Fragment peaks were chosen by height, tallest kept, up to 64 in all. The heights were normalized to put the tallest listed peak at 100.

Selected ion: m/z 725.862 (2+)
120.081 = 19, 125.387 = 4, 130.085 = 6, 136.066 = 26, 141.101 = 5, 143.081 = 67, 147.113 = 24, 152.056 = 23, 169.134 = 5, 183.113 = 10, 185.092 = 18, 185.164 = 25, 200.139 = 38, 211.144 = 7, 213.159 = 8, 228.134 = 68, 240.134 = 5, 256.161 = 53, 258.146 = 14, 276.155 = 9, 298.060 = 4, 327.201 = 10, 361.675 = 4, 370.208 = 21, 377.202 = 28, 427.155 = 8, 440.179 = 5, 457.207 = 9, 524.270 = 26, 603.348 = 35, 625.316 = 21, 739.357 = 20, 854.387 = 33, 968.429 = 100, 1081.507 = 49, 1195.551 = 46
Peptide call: [+43.0058]-VINLNDNTFTEK
Match confidence: 0.85
Competing matches: anything else, 0.15
Modified residues: carbamylation on the N-terminus; Elemental formula: C62H99N17O23; Theoretical neutral mass: 1449.7100 Da; Matched intensity: 76%; Bonds covered: 11 of 11; From protein: Ran GTPase-activating protein 1 (RANGAP1, P46060); Precursor neutral mass: 1449.709 Da; Order not shown by the fragments: none
Fragment annotation: 120.081 imm. F, 130.085 y1-NH3+, 143.081 b1+, 147.113 y1+, 200.139 internal IN-CO, 228.134 internal IN, 256.161 b2+, 258.146 y2-H2O+, 276.155 y2+, 361.675 y6-NH3++, 370.208 b3+, 377.202 y3+, 524.270 y4+, 625.316 y5+, 739.357 y6+, 854.387 y7+, 968.429 y8+, 1081.507 y9+, 1195.551 y10+

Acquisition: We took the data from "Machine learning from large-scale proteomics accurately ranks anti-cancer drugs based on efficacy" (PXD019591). The biological material was derived from Homo sapiens. Conditions of this sample: material: cancer cell line. Enzyme used for proteolysis: trypsin. Spectra from Q Exactive Plus.